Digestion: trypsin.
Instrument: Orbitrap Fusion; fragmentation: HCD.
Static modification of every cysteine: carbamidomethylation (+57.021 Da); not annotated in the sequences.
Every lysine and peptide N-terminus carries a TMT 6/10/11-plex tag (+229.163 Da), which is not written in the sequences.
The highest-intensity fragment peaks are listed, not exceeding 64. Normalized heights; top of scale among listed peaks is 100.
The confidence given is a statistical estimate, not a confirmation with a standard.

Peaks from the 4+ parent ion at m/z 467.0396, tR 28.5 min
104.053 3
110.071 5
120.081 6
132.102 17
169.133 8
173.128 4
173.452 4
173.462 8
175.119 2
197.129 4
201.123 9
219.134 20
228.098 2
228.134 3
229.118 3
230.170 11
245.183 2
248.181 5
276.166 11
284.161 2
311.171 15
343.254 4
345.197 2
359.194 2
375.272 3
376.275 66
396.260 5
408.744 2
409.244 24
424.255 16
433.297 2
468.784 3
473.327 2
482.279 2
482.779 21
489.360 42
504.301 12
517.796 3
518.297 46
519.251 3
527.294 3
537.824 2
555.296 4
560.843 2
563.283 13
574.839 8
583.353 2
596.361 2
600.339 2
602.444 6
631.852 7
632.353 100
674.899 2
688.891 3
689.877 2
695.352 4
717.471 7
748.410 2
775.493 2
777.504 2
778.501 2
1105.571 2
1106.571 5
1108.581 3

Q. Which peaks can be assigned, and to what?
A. 376.275: y1; 489.360: y2; 245.183: y2²⁺; 602.444: y3; 717.471: y4; 345.197: b1; 409.244: b3²⁺; 482.779: b4²⁺; 518.297: b5²⁺; 574.839: b6²⁺; 632.353: b7²⁺; 688.891: b8²⁺; 201.123: ID-CO internal; 229.118: ID internal; 120.081: imm F; 230.170: cleaved tag

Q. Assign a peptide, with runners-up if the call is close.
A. {"DKDFAIDIIK": "very strong, 99%"}

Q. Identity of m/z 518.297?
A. The peak at m/z 518.297 is the ion b5²⁺, which here means the first 5 residues (DKDFA), charge 2+.